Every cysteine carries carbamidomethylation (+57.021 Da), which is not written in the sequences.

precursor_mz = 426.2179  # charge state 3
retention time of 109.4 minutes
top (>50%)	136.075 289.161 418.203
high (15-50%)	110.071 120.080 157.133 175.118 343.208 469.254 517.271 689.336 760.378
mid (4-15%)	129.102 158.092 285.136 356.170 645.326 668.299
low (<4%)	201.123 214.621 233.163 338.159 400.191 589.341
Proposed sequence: HFALYGAVEGGR (99%)
PTMs: none | Molecular formula: C58H85N17O16 | Calculated monoisotopic mass: 1275.6360 Da | Bonds covered: 9 of 11 | Protein: Periplasmic beta-glucosidase (bglX, Q88N13) | Residues: 204-215 | Taxon: Pseudomonas putida | Observed mass: 1275.632 Da | Order not shown by the fragments: H1-F2
Fragment annotation:
110.07 H immonium
120.08 F immonium
136.08 Y immonium
158.09 y1-NH3
175.12 y1
285.14 b2
289.16 y3
338.16 b3-H2O
356.17 b3
400.19 y4-H2O
418.20 y4
469.25 b4
517.27 y5
645.33 y7
689.34 b6
760.38 b7

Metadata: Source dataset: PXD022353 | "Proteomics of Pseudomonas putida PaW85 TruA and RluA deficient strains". The sample analysed here came from Pseudomonas putida KT2440. Cells grown in M9 glucose + casamino acids to mid-log (OD580 ~1.0); whole-cell proteome trypsin digested; label-free LC-MS/MS on Agilent 1200 nanoLC with LTQ Orbitrap XL; MaxQuant/Perseus quantification. The sample: strain: PaW85 (KT2440 isogenic); material: whole cells; genotype: rluA deletion; medium: M9 glucose + casamino acids; time: mid-log phase. Digested with trypsin. Data were collected on LTQ Orbitrap XL.